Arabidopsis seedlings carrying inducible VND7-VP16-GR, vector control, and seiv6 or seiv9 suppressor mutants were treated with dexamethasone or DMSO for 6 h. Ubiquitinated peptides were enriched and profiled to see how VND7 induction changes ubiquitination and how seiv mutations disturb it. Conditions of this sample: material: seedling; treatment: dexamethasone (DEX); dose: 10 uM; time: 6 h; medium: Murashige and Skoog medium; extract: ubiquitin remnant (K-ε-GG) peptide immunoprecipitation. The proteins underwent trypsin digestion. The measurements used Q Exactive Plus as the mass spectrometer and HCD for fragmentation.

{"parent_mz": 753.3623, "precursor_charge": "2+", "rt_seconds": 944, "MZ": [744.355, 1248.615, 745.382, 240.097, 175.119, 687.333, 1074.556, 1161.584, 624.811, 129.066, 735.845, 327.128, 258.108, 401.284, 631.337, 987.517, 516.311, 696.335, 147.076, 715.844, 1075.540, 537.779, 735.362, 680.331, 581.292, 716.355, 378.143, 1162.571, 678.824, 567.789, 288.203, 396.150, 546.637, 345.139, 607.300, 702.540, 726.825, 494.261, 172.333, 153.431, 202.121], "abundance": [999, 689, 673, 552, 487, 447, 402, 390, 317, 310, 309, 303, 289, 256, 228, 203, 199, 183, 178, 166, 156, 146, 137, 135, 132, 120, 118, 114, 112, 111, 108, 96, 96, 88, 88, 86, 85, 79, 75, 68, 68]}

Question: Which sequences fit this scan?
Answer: EQSSSK(+114.04)NDDLIR - 0.99

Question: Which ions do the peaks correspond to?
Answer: y1+ = 175.119 | b2-H2O+ = 240.097 | b2+ = 258.108 | y2+ = 288.203 | b3-H2O+ = 327.128 | b3+ = 345.139 | y3+ = 401.284 | y7++ = 494.261 | y4+ = 516.311 | y8++ = 537.779 | y9++ = 581.292 | y10++ = 624.811 | y5+ = 631.337 | y11-NH3++ = 680.331 | precursor-H2O++ = 744.355 | y6+ = 745.382 | y7+ = 987.517 | y8+ = 1074.556 | y9+ = 1161.584 | y10+ = 1248.615

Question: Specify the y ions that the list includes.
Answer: y1, y2, y3, y4, y5, y6, y7, y8, y9 and y10.

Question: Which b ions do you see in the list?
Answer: b2 and b3.

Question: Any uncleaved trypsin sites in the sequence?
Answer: The peptide contains none.